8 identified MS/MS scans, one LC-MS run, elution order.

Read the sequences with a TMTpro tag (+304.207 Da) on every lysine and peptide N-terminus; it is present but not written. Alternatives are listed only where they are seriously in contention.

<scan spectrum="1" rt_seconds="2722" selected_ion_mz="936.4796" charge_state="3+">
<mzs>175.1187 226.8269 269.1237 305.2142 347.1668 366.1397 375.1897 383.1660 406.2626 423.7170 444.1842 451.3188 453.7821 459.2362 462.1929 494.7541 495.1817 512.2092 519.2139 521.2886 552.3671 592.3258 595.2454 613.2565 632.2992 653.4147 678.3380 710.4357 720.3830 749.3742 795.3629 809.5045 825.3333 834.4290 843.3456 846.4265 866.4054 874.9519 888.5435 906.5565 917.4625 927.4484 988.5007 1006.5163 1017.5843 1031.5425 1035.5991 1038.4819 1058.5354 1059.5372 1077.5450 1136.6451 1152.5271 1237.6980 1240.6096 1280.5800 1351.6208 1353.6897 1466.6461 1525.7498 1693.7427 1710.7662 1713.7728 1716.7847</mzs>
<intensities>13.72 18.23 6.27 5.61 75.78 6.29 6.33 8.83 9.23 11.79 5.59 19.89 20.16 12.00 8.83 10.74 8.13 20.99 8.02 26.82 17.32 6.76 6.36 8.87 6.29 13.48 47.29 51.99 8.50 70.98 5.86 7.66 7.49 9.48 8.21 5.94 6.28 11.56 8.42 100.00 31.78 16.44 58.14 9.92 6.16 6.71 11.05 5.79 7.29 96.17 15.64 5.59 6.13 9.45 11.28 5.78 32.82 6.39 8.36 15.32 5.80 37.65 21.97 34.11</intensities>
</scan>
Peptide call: NSGDAPAAAPGNNETTEPVGTTK
Est. probability: 0.99
Bonds covered: 15 of 22
Labelled peaks: 451.3188 -> y1; 552.3671 -> y2; 653.4147 -> y3; 710.4357 -> y4; 809.5045 -> y5; 906.5565 -> y6; 453.7821 -> y6²⁺; 1035.5991 -> y7; 1136.6451 -> y8; 1237.6980 -> y9; 874.9519 -> y14²⁺; 678.3380 -> b4; 749.3742 -> b5; 846.4265 -> b6; 917.4625 -> b7; 988.5007 -> b8; 1059.5372 -> b9; 888.5435 -> y6-H2O; 1017.5843 -> y7-H2O; 1031.5425 -> a9; 269.1237 -> internal PGN; 383.1660 -> internal PGNN; 512.2092 -> internal PGNNE; 613.2565 -> internal PGNNET; 305.2142 -> intact tag

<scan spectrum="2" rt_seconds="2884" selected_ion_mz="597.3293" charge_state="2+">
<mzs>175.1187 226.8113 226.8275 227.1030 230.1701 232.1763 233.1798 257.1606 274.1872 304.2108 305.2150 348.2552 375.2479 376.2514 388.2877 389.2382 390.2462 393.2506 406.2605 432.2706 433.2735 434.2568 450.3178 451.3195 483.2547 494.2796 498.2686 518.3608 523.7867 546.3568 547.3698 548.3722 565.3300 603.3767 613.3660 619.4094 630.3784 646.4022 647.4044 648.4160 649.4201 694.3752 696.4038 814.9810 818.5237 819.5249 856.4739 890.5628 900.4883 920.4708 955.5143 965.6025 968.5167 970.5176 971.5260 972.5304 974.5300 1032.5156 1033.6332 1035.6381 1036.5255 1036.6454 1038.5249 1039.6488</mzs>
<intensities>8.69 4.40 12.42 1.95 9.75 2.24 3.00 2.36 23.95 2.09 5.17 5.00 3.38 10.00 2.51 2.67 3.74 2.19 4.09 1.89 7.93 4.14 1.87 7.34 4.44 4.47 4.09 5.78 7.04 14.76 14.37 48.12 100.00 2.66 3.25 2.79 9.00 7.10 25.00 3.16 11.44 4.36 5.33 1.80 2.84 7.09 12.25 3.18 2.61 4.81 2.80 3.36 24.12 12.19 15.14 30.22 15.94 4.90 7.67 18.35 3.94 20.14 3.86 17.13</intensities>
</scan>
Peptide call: EM[+15.9949]LPEVR
Est. probability: 0.90
Bonds covered: 5 of 6
Labelled peaks: 175.1187 -> y1; 274.1872 -> y2; 613.3660 -> y5; 434.2568 -> b1; 694.3752 -> b3; 920.4708 -> b5; 257.1606 -> y2-NH3; 483.2547 -> y4-NH3; 696.4038 -> y6-CH4SO; 630.3784 -> b3-CH4SO; 856.4739 -> b5-CH4SO; 406.2605 -> a1; 565.3300 -> parent-CH4SO²⁺; 305.2150 -> intact tag

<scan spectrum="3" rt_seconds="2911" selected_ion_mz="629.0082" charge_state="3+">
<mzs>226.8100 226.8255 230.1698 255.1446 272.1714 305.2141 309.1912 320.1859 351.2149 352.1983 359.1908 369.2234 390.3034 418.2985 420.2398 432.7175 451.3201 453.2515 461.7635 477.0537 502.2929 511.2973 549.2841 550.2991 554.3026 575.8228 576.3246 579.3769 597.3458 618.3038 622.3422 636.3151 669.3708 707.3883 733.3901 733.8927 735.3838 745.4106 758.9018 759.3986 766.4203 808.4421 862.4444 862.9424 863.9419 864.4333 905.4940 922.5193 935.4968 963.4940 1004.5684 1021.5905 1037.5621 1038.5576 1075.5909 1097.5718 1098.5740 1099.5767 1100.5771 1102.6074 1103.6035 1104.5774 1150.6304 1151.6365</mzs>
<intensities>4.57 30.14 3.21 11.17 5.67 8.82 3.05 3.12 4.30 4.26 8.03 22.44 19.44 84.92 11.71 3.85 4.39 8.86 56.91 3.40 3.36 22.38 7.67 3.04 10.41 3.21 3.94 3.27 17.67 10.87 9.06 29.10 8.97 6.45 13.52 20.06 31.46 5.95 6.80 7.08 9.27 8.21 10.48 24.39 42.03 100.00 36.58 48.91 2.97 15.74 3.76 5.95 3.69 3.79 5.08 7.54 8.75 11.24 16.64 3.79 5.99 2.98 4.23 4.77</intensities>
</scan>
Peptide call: DESVEVPSVGGRPPR
Est. probability: 0.99
Bonds covered: 9 of 14
Labelled peaks: 272.1714 -> y2; 369.2234 -> y3; 320.1859 -> y6²⁺; 922.5193 -> y9; 461.7635 -> y9²⁺; 1021.5905 -> y10; 511.2973 -> y10²⁺; 1150.6304 -> y11; 575.8228 -> y11²⁺; 733.3901 -> y14²⁺; 420.2398 -> b1; 549.2841 -> b2; 636.3151 -> b3; 735.3838 -> b4; 864.4333 -> b5; 963.4940 -> b6; 758.9018 -> b12²⁺; 255.1446 -> y2-NH3; 351.2149 -> y3-H2O; 352.1983 -> y3-NH3; 622.3422 -> y6-NH3; 808.4421 -> y8-NH3; 905.4940 -> y9-NH3; 453.2515 -> y9-NH3²⁺; 1004.5684 -> y10-NH3; 502.2929 -> y10-H2O²⁺; 618.3038 -> b3-H2O; 707.3883 -> a4; 935.4968 -> a6; 554.3026 -> internal PSVGGR; 305.2141 -> intact tag; 576.3246 -> y11²⁺ 13C; 733.8927 -> y14²⁺ 13C; 759.3986 -> b12²⁺ 13C; 1151.6365 -> y11 13C

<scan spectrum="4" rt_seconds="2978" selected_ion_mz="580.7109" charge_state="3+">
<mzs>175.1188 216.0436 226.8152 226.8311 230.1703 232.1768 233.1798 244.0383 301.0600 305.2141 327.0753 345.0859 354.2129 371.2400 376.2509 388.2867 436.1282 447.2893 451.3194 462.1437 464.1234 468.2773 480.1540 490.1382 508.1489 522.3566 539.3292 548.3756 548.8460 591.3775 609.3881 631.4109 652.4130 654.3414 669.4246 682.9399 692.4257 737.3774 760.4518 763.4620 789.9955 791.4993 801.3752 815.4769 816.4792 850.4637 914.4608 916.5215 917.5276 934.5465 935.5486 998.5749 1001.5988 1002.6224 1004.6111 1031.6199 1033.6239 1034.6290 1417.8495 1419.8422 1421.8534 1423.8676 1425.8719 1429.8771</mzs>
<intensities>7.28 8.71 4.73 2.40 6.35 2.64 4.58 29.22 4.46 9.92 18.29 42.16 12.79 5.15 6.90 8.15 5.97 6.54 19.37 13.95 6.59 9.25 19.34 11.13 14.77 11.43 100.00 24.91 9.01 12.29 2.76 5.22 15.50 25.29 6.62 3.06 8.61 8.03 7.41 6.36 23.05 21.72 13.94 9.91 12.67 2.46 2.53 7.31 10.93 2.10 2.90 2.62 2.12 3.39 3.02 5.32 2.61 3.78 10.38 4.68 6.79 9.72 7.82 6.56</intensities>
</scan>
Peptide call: AALAEKPK
Est. probability: 0.90
Bonds covered: 6 of 7
Labelled peaks: 451.3194 -> y1; 548.3756 -> y2; 682.9399 -> y7²⁺; 376.2509 -> b1; 447.2893 -> b2; 631.4109 -> b4; 760.4518 -> b5; 305.2141 -> intact tag

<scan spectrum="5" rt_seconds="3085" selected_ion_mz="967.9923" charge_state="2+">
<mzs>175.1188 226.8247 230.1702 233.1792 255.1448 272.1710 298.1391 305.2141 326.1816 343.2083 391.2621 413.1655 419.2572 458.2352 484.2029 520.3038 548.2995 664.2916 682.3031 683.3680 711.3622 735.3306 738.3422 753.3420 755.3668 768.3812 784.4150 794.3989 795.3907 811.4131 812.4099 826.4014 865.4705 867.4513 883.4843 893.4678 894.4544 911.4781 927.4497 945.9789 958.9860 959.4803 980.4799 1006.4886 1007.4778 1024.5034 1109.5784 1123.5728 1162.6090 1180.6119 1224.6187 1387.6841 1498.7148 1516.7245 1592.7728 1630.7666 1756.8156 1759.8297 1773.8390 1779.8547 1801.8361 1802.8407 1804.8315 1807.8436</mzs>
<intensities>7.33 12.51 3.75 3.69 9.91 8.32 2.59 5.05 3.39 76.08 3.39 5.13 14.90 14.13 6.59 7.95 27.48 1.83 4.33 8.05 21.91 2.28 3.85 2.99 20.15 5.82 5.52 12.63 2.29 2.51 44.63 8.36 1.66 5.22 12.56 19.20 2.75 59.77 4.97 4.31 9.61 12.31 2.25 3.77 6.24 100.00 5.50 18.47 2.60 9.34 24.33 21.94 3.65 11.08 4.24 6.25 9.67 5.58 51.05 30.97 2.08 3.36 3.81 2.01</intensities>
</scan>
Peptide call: NEYTVPTAPAEDAPR
Est. probability: 0.99
Bonds covered: 12 of 14
Labelled peaks: 175.1188 -> y1; 272.1710 -> y2; 343.2083 -> y3; 458.2352 -> y4; 755.3668 -> y7; 826.4014 -> y8; 927.4497 -> y9; 1024.5034 -> y10; 1123.5728 -> y11; 1224.6187 -> y12; 1387.6841 -> y13; 1516.7245 -> y14; 419.2572 -> b1; 548.2995 -> b2; 711.3622 -> b3; 812.4099 -> b4; 911.4781 -> b5; 1109.5784 -> b7; 1180.6119 -> b8; 1592.7728 -> b12; 255.1448 -> y2-NH3; 326.1816 -> y3-NH3; 738.3422 -> y7-NH3; 1006.4886 -> y10-H2O; 1007.4778 -> y10-NH3; 1498.7148 -> y14-H2O; 794.3989 -> b4-H2O; 795.3907 -> b4-NH3; 893.4678 -> b5-H2O; 894.4544 -> b5-NH3; 1162.6090 -> b8-H2O; 391.2621 -> a1; 520.3038 -> a2; 683.3680 -> a3; 784.4150 -> a4; 883.4843 -> a5; 958.9860 -> parent-H2O²⁺; 959.4803 -> parent-NH3²⁺; 298.1391 -> internal PAE; 413.1655 -> internal PAED; 484.2029 -> internal PAEDA; 305.2141 -> intact tag

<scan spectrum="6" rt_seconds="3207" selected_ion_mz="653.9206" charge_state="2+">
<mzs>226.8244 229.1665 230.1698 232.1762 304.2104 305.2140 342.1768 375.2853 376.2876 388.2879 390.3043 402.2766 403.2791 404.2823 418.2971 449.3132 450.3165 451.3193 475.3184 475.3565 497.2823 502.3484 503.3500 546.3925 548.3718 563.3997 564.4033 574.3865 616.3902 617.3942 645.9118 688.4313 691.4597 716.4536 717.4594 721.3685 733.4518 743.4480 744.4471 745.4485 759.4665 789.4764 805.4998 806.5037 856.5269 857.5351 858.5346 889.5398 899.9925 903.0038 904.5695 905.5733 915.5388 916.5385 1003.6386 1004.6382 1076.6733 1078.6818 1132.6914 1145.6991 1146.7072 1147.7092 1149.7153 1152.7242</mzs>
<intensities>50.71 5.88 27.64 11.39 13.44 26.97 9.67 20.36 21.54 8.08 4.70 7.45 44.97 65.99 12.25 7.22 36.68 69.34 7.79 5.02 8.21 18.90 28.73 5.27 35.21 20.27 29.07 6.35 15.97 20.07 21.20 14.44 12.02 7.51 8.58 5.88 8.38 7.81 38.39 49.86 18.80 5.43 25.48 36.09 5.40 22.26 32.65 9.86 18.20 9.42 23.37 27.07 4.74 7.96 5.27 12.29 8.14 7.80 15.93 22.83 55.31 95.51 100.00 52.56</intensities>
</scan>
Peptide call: IGVNAPK
Est. probability: 0.90
Bonds covered: 6 of 6
Labelled peaks: 451.3193 -> y1; 548.3718 -> y2; 733.4518 -> y4; 889.5398 -> y6; 418.2971 -> b1; 475.3184 -> b2; 574.3865 -> b3; 688.4313 -> b4; 759.4665 -> b5; 856.5269 -> b6; 390.3043 -> a1; 546.3925 -> a3; 305.2140 -> intact tag

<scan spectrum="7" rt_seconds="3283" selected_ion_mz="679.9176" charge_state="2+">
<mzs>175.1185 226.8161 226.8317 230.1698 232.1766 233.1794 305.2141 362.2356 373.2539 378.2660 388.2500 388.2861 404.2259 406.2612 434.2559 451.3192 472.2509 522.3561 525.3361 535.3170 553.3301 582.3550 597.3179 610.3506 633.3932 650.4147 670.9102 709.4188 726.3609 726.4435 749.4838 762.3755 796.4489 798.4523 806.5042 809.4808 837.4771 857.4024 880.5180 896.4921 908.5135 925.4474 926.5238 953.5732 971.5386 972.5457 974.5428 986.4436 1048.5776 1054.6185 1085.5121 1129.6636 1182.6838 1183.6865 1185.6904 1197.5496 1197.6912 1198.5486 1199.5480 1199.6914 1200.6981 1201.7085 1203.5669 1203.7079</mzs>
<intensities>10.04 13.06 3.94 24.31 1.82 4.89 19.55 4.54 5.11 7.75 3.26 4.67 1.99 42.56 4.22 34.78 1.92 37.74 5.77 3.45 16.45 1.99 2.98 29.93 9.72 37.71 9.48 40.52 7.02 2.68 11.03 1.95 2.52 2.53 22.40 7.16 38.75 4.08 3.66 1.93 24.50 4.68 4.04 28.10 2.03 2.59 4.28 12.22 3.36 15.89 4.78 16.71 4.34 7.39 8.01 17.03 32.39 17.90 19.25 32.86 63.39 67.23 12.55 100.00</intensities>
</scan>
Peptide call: TFGVQAK
Est. probability: 0.99
Bonds covered: 6 of 6
Labelled peaks: 451.3192 -> y1; 522.3561 -> y2; 650.4147 -> y3; 749.4838 -> y4; 806.5042 -> y5; 953.5732 -> y6; 406.2612 -> b1; 553.3301 -> b2; 610.3506 -> b3; 709.4188 -> b4; 837.4771 -> b5; 908.5135 -> b6; 633.3932 -> y3-NH3; 535.3170 -> b2-H2O; 378.2660 -> a1; 525.3361 -> a2; 582.3550 -> a3; 809.4808 -> a5; 880.5180 -> a6; 670.9102 -> parent-H2O²⁺; 305.2141 -> intact tag
Probably mixed in: EYEMEVVR [z=2] - 175.1185 -> y1; 373.2539 -> y3; 597.3179 -> b2; 726.3609 -> b3; 762.3755 -> y6; 857.4024 -> b4; 925.4474 -> y7; 986.4436 -> b5; 1085.5121 -> b6

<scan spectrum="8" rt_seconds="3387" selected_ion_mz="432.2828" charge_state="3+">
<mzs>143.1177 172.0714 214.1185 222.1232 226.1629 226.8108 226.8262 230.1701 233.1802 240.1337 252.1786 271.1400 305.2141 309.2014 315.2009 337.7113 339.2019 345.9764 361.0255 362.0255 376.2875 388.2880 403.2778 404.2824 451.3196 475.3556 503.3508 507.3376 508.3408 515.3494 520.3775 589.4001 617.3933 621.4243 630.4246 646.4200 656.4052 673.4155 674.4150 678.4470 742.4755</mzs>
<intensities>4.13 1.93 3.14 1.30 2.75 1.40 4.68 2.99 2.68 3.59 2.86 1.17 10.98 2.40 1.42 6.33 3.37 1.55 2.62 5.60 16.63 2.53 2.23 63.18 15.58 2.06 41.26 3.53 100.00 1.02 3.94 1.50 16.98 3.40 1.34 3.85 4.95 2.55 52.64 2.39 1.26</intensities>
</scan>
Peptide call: VVNGLGK
Est. probability: 0.99
Bonds covered: 6 of 6
Labelled peaks: 451.3196 -> y1; 226.1629 -> y1²⁺; 508.3408 -> y2; 621.4243 -> y3; 678.4470 -> y4; 404.2824 -> b1; 503.3508 -> b2; 617.3933 -> b3; 674.4150 -> b4; 656.4052 -> b4-H2O; 376.2875 -> a1; 475.3556 -> a2; 589.4001 -> a3; 646.4200 -> a4; 172.0714 -> internal NG; 214.1185 -> internal VN; 271.1400 -> internal VNG; 305.2141 -> intact tag

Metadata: The proteins underwent trypsin digestion. Source instrument: Orbitrap Fusion Lumos.